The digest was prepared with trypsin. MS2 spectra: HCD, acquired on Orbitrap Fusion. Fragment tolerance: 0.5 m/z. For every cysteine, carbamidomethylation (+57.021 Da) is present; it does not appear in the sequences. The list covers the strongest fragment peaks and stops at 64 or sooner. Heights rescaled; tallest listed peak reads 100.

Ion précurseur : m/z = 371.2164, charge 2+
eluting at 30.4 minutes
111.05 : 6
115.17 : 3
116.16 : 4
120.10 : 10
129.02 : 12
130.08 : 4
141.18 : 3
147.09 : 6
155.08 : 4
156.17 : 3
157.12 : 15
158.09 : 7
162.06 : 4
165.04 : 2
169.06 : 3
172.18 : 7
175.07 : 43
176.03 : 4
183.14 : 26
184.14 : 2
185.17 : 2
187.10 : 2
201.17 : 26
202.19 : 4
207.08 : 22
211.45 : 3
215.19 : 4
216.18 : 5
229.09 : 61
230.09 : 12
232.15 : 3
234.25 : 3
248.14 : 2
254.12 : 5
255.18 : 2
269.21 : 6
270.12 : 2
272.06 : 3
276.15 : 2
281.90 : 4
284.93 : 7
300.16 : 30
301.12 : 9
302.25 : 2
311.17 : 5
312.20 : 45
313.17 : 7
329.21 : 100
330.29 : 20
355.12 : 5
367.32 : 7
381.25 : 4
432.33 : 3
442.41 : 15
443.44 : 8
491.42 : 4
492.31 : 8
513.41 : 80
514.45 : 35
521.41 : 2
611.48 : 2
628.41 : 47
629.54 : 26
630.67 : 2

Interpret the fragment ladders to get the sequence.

Taking the precursor at m/z 371.2164 with its charge of 2+, we get a neutral mass of 740.418 Da.

y ladder (C-terminus first), start = water + proton (19.018):
y1 175.07: +156.05 = R
y2 232.15: +57.08 = G
y3 329.21: +97.06 = P
y4 442.41: +113.20 = L/I
y5 513.41: +71.00 = A
y6 628.41: +115.00 = D
Subtract the last y ion from the whole peptide (MH+): 113.02 = L/I

b ions: N-terminus first, starting mass one proton (1.007):
b2 229.09: +228.08 = a gap (could be D + L/I, or E + V, or M + P, or N + N, in either order)
b3 300.16: +71.07 = A

The matched sequence, IDAIPGR, has a theoretical mass of 740.418 Da. The mass differences alone cannot distinguish L from I.

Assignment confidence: 99%
Fragment ions: y1-H2O (157.12) | y1 (175.07) | a2 (201.17) | b2 (229.09) | y2 (232.15) | b3 (300.16) | y3-H2O (311.17) | y3-NH3 (312.20) | y3 (329.21) | y4 (442.41) | b5-H2O (492.31) | y5 (513.41) | y5 M+1 (514.45) | y6 (628.41) | y6 M+1 (629.54)